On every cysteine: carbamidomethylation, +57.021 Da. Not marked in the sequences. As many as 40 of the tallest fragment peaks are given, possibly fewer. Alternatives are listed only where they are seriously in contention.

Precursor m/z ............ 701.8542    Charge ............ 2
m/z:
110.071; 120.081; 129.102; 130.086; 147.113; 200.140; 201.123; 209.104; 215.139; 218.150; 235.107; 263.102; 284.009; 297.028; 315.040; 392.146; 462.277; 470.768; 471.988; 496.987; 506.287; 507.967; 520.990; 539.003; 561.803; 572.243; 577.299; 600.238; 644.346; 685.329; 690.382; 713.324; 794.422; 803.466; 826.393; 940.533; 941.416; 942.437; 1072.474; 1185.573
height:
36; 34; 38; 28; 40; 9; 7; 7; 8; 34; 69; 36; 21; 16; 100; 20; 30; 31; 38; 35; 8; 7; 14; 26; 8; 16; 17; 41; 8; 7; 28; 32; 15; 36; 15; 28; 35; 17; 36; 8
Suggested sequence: DFEAHIIDMLAK [very strong]
Modified residues: none
Calculated monoisotopic mass: 1401.6962 Da
Mass error: -1.7 ppm
Explained intensity: 68%
From protein: CMP-N-acetylneuraminate-beta-galactosamide-alpha-2,3-sialyltransferase 2 (ST3GAL2, Q16842)
Taxon: Homo sapiens
Order not shown by the fragments: none
Explained peaks:
* 110.071 = immonium H
* 120.081 = immonium F
* 129.102 = y_1-H2O
* 130.086 = y_1-NH3
* 147.113 = y_1
* 200.140 = y_2-H2O
* 201.123 = y_2-NH3
* 209.104 = int. AH
* 218.150 = y_2
* 235.107 = a_2
* 263.102 = b_2
* 392.146 = b_3
* 462.277 = y_4
* 470.768 = y_8++
* 506.287 = y_9++
* 561.803 = y_10-H2O++
* 572.243 = a_5
* 577.299 = y_5
* 600.238 = b_5
* 644.346 = y_11++
* 685.329 = a_6
* 690.382 = y_6
* 713.324 = b_6
* 803.466 = y_7
* 826.393 = b_7
* 940.533 = y_8
* 1072.474 = b_9
* 1185.573 = b_10

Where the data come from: Organism(s): Homo sapiens. Method used for fragmentation: HCD.